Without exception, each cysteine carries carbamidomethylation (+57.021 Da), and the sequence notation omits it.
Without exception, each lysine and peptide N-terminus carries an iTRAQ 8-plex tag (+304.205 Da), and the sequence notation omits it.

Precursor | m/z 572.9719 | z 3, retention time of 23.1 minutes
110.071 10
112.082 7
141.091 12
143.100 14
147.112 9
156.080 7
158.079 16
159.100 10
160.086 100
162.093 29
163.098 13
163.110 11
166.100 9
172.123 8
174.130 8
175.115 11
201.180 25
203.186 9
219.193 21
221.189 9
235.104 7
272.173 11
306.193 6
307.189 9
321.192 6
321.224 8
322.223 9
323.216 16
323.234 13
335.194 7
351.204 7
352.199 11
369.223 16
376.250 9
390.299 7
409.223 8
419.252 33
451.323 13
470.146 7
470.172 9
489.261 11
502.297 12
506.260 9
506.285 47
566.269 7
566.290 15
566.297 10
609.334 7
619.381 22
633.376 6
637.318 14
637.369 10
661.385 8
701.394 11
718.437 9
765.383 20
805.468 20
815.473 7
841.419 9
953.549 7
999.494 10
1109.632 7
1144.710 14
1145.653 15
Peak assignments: 409.223 (y3) | 506.285 (y4) | 718.437 (y6) | 805.468 (y7) | 419.252 (b1) | 566.290 (b2) | 637.318 (b3) | 765.383 (b4) | 999.494 (b6) | 489.261 (y4-17) | 351.204 (y6-17^2) | 609.334 (a3) | 110.071 (immonium H)
Peptide matches:
* NM(ox)AQFSVLPPRH [0.99]
PTMs: oxidation on M2
Formula: C69[13C]7H121N22[15N]O20S
Monoisotopic mass: 1715.9084 Da
Cleavages seen: 8 of 11
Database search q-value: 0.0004
Protein match: S-methyl-5'-thioadenosine phosphorylase (Mtap, Q9CQ65)
Protein positions: 272-283
Organism: Mus musculus
Observed mass: 1715.894 Da
Residues whose order the peaks leave open: V7-L8, P10-H12

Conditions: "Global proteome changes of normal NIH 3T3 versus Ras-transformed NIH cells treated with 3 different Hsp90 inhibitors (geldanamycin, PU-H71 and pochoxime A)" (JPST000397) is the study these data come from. Sample species: Mus musculus. Recorded for this sample: material: cultured fibroblast cells; time: 24 h treatment; medium: DMEM with 10% fetal bovine serum; mixed in run: normal NIH-3T3 and Ras-transformed NIH-3T3 cells treated with vehicle (DMSO), geldanamycin, PU-H71 or pochoxime A. The protein sample was treated with trypsin for digestion. The experiment used TripleTOF 5600 as its mass spectrometer.